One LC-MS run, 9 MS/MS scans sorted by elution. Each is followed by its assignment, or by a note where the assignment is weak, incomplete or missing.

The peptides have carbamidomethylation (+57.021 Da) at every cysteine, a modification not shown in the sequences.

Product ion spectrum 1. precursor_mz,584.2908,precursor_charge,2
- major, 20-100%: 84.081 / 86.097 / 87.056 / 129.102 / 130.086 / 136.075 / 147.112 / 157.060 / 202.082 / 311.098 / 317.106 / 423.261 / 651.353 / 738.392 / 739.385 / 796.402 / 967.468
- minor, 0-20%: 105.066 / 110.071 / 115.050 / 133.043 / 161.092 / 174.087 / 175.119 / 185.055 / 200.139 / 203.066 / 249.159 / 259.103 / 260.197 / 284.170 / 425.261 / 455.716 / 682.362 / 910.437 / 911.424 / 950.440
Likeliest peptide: SDNISPEHLR
Chance of being right: 0.90
Fragment matches:
175.12: y1
425.26: y3
651.35: y5
738.39: y6
203.07: b2
317.11: b3
185.06: b2-H2O
86.10: imm(L/I)
87.06: imm(N)
110.07: imm(H)
Likely co-fragmented peptide: SNGNGGCVYIK, 2+, precursor 584.77. Ions: y1 147.11, b2 202.08, b3 259.10, y2 260.20, y3 423.26, y5 682.36, y7 796.40, y8 910.44, y9 967.47

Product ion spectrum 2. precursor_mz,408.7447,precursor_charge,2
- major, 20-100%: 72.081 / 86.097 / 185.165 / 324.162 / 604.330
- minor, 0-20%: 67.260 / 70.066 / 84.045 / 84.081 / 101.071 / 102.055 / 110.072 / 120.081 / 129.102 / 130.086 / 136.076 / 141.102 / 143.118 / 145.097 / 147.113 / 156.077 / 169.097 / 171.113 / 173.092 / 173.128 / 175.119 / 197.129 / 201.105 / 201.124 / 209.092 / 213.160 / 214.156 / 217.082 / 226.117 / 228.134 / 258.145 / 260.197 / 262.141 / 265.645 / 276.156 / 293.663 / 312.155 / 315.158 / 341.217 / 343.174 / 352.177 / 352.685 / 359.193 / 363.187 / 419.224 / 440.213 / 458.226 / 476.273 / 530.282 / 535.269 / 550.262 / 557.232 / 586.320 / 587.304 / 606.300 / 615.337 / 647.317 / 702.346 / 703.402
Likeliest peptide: LVQISEK
Chance of being right: 0.95
Fragment matches:
147.11: y1
276.16: y2
363.19: y3
476.27: y4
604.33: y5
703.40: y6
213.16: b2
341.22: b3
129.10: y1-H2O
130.09: y1-NH3
258.15: y2-H2O
586.32: y5-H2O
587.30: y5-NH3
293.66: y5-H2O^2
185.17: a2
173.13: internal IS-CO
201.12: internal IS
217.08: internal SE
228.13: internal VQ
458.23: internal QISE
72.08: imm(V)
84.05: imm(E-H2O)
84.08: imm(K-NH3)
86.10: imm(L/I)
101.07: imm(Q)
102.06: imm(E)

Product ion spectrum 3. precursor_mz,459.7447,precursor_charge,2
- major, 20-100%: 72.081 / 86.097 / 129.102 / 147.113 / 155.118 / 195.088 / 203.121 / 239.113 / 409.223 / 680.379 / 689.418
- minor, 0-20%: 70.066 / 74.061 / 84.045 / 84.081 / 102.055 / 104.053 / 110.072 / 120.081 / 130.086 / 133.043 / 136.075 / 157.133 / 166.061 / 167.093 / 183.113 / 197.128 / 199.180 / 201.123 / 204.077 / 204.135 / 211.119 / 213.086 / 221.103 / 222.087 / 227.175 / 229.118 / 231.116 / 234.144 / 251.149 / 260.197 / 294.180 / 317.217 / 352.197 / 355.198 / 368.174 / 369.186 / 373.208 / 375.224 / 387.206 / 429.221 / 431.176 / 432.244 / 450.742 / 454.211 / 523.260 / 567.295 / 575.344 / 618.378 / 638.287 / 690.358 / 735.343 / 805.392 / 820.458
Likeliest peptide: THLLCFK
Chance of being right: 0.95
Fragment matches:
147.11: y1
294.18: y2
454.21: y3
567.30: y4
680.38: y5
409.22: y6^2
239.11: b2
352.20: b3
129.10: y1-H2O
130.09: y1-NH3
221.10: b2-H2O
74.06: a1
211.12: a2
450.74: p-H2O^2
199.18: internal LL-CO
227.18: internal LL
251.15: internal HL
387.21: internal LLC
84.08: imm(K-NH3)
86.10: imm(L/I)
110.07: imm(H)
120.08: imm(F)
133.04: imm(C(cam))

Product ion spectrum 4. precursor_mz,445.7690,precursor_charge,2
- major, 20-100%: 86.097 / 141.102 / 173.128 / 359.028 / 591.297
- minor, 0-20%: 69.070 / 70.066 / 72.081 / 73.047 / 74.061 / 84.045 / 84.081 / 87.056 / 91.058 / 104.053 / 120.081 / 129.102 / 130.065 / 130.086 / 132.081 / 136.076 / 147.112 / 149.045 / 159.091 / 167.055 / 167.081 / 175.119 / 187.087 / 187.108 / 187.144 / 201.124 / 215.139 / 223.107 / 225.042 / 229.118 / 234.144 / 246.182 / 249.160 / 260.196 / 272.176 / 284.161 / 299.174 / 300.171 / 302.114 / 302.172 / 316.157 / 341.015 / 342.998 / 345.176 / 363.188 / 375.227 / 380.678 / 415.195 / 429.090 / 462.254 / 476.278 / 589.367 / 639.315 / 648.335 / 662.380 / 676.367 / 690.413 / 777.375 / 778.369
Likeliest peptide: SLTLSITR
Chance of being right: 0.40
Fragment matches:
175.12: y1
476.28: y4
589.37: y5
690.41: y6
201.12: b2
302.17: b3
284.16: b3-H2O
173.13: a2
74.06: imm(T)
86.10: imm(L/I)
Likely co-fragmented peptide: IWDLESK, 2+, precursor 445.73. Ions: y1 147.11, y2 234.14, b2 300.17, y3 363.19, b3 415.20, y5 591.30, y6 777.38

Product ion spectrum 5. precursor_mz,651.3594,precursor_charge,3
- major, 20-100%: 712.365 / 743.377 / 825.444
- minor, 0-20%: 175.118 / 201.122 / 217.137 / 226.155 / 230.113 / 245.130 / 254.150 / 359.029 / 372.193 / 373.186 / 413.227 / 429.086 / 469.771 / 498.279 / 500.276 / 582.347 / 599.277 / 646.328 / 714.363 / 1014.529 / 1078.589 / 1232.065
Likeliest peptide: no peptide assigned

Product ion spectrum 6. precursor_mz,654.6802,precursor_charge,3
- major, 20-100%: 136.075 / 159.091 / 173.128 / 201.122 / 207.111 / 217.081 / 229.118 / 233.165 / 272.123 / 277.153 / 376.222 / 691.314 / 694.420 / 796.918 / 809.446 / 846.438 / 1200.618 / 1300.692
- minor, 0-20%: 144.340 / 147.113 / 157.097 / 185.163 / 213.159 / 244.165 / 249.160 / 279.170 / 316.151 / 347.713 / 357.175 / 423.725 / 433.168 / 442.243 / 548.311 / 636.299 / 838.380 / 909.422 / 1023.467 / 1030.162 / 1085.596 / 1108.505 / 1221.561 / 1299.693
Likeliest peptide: ISFSEVVDYIDPHTLVK
Chance of being right: 0.90
Fragment matches:
147.11: y1
694.42: y6
347.71: y6^2
809.45: y7
1085.60: y9
1200.62: y10
1299.69: y11
201.12: b2
173.13: a2
316.15: internal SEV
548.31: internal PHTLV
136.08: imm(Y)
Likely co-fragmented peptide: LAEELTTALNAFQEMQR, 3+, precursor 655.66. Ions: y5 691.31, y6 838.38, y7 909.42, y8 1023.47

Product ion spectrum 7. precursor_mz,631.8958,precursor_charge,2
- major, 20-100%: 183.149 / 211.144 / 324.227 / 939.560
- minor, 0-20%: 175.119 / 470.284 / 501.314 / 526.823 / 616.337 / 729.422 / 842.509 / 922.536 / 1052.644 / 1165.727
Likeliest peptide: no peptide assigned

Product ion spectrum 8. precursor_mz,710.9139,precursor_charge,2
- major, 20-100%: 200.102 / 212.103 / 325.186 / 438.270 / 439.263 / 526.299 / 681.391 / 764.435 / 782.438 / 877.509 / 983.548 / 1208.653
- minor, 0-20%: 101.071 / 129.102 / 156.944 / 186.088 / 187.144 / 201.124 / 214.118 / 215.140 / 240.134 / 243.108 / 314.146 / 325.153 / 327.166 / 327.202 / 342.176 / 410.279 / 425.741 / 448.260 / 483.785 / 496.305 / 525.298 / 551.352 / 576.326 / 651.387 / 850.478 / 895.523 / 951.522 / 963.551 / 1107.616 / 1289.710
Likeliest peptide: no peptide assigned

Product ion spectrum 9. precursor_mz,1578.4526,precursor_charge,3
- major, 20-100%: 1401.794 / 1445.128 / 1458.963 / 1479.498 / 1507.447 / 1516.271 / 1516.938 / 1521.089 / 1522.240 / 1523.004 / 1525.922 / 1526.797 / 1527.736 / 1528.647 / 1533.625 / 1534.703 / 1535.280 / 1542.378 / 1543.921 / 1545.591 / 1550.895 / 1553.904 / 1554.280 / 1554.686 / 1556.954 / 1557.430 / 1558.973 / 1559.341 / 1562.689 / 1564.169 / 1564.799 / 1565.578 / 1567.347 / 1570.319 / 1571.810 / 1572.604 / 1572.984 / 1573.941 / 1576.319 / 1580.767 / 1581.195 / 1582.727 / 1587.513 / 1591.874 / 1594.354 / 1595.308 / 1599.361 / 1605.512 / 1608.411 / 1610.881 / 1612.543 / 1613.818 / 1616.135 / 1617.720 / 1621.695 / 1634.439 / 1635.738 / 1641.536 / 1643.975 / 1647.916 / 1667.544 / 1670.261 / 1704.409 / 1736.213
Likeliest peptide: not identified

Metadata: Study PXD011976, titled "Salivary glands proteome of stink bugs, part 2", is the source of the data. The material is from Nezara viridula. Experimental condition: material: salivary glands; sex and stage: mature female; extract: soluble protein extract, trypsin digest. Protein digestion was performed with trypsin. Data acquired on Q Exactive Plus.